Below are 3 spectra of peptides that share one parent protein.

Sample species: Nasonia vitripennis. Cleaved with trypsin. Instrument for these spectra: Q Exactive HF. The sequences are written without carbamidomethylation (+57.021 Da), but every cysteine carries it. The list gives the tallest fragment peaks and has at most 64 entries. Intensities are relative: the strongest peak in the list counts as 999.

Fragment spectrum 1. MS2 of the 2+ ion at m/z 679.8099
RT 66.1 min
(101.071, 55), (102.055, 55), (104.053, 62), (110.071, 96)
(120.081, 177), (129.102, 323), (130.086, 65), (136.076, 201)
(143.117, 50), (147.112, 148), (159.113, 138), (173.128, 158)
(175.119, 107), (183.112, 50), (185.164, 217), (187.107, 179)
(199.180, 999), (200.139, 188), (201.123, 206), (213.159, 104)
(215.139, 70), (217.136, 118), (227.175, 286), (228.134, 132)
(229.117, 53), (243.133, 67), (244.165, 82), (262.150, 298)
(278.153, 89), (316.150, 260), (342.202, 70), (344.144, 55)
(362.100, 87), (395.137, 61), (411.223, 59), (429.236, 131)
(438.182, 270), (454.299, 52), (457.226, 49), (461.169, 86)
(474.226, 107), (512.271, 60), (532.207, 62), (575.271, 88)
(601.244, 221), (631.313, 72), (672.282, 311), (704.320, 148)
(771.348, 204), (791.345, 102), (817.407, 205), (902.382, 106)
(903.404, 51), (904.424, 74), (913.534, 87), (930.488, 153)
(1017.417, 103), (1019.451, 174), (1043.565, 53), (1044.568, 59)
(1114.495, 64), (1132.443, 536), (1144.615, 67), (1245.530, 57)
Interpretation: LIDDMVAYCMK
Probability: 99%
Peaks accounted for: {"y1": 147.11, "y2": 278.15, "y3": 438.18, "y4": 601.24, "y5": 672.28, "y6": 771.35, "y7": 902.38, "y8": 1017.42, "y9": 1132.44, "y10": 1245.53, "b2": 227.18, "b3": 342.20, "b4": 457.23, "y1-H2O": 129.10, "y1-NH3": 130.09, "a2": 199.18, "a4": 429.24, "internal ID-CO": 201.12, "internal ID": 229.12, "internal IDD": 344.14, "internal DDM": 362.10, "internal AYC": 395.14, "internal DDMV": 461.17, "immonium M": 104.05, "immonium Y": 136.08}

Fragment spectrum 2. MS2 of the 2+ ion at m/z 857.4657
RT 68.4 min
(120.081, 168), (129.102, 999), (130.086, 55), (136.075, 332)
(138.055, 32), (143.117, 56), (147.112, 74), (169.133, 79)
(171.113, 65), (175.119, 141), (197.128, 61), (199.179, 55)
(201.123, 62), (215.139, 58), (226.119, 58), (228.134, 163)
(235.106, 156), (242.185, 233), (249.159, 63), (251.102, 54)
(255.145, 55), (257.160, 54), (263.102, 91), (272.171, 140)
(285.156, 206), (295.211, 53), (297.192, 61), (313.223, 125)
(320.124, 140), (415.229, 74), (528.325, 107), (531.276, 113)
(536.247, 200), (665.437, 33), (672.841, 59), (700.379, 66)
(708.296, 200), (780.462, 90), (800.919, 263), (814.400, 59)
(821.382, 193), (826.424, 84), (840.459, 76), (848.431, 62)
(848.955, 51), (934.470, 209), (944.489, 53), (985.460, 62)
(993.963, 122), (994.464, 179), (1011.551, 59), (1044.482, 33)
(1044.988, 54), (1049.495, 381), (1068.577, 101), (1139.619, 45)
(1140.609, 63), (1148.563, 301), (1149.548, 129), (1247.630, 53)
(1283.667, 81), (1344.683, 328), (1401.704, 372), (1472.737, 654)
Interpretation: IKAGPVVDILGDEMTR
Probability: 99%
Peaks accounted for: {"y1": 175.12, "y4": 536.25, "y6": 708.30, "y7": 821.38, "y8": 934.47, "y9": 1049.50, "y10": 1148.56, "y11": 1247.63, "y12": 1344.68, "y12^2": 672.84, "y13": 1401.70, "y14": 1472.74, "y15^2": 800.92, "b2": 242.19, "b3": 313.22, "b7": 665.44, "b8": 780.46, "b3-H2O": 295.21, "precursor-NH3^2": 848.96, "internal LG-CO": 143.12, "internal PV-CO": 169.13, "internal LG": 171.11, "internal PV": 197.13, "internal AGP": 226.12, "internal KAG": 257.16}

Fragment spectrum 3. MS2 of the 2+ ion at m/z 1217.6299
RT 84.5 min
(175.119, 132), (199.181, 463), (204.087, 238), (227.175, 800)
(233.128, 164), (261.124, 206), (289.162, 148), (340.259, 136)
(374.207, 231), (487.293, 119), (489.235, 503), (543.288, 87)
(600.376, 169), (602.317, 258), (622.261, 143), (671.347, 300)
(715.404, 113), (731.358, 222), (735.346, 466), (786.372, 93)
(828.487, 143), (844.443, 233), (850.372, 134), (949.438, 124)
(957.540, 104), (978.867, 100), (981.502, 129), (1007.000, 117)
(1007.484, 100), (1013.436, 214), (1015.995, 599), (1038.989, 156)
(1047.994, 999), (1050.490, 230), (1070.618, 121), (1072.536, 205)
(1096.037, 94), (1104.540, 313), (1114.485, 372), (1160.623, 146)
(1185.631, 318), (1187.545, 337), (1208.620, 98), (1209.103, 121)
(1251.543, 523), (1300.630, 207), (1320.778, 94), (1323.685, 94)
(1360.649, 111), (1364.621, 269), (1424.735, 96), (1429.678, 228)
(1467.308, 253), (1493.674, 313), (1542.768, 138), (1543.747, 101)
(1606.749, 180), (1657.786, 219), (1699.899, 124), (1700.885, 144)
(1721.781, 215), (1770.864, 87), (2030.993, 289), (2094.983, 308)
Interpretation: LILPYLDIELHTYDLGM(+15.99)ENR
Probability: 90%
Peaks accounted for: {"y1": 175.12, "y2": 289.16, "y5": 622.26, "y6": 735.35, "y7": 850.37, "y8": 1013.44, "y9": 1114.49, "y10": 1251.54, "y11": 1364.62, "y12": 1493.67, "y13": 1606.75, "y14": 1721.78, "y17": 2094.98, "y17^2": 1047.99, "y18^2": 1104.54, "b2": 227.18, "b3": 340.26, "b5": 600.38, "b7": 828.49, "b9": 1070.62, "b14": 1699.90, "y6-CH4SO": 671.35, "y7-CH4SO": 786.37, "y8-CH4SO": 949.44, "y9-CH4SO": 1050.49, "y10-CH4SO": 1187.55, "y11-CH4SO": 1300.63, "y12-CH4SO": 1429.68, "y14-CH4SO": 1657.79, "y15-CH4SO": 1770.86, "y17-CH4SO": 2030.99, "y17-CH4SO^2": 1016.00, "y17-H2O^2": 1038.99, "y18-CH4SO^2": 1072.54, "a2": 199.18, "precursor-H2O^2": 1208.62, "precursor-NH3^2": 1209.10, "internal PY-CO": 233.13, "internal PY": 261.12, "internal LPY": 374.21, "internal ILPY": 487.29, "internal PYLD": 489.24, "internal PYLDI": 602.32, "internal PYLDIE": 731.36}

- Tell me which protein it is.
  Isocitrate dehydrogenase [NADP] (A0A7M7GAJ9).

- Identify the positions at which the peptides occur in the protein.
  IKAGPVVDILGDEMTR (75-90), LILPYLDIELHTYDLGMENR (100-119), LIDDMVAYCMK (318-328).

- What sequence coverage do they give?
  They account for 47 of the protein's 479 residues (10%).